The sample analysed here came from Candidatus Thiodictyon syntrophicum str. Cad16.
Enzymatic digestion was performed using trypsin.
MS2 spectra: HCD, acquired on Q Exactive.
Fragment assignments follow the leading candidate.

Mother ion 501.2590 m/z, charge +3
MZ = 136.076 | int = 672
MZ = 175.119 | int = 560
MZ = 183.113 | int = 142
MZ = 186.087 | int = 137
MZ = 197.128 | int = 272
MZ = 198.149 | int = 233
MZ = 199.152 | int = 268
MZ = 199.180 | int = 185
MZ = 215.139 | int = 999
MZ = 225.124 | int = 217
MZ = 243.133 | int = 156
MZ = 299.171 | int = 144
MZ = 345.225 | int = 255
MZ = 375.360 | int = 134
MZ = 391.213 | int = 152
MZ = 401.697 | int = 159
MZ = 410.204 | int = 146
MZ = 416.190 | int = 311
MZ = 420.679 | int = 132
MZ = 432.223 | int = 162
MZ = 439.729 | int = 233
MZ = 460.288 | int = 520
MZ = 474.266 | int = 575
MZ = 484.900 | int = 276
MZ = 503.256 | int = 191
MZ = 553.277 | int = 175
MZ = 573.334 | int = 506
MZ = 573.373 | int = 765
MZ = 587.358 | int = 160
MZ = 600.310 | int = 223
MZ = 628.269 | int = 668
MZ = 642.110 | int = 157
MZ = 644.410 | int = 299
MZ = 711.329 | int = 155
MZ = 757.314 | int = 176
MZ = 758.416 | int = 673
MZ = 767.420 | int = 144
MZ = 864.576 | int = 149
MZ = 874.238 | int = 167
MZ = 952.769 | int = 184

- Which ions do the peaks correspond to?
  y(1)	175.119
b(4)	416.190
b(8)-H2O²⁺	420.679
y(4)	460.288
y(5)	573.373
b(6)	628.269
y(6)	644.410
b(7)	757.314

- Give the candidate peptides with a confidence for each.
  RDSGPDETALTLAR
Confidence in the match: confident, 99%

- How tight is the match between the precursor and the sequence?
  The computed m/z is 501.2584; the error is therefore +1.3 ppm.

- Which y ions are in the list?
  y1, y4, y5 and y6.

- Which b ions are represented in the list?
  b4, b6 and b7.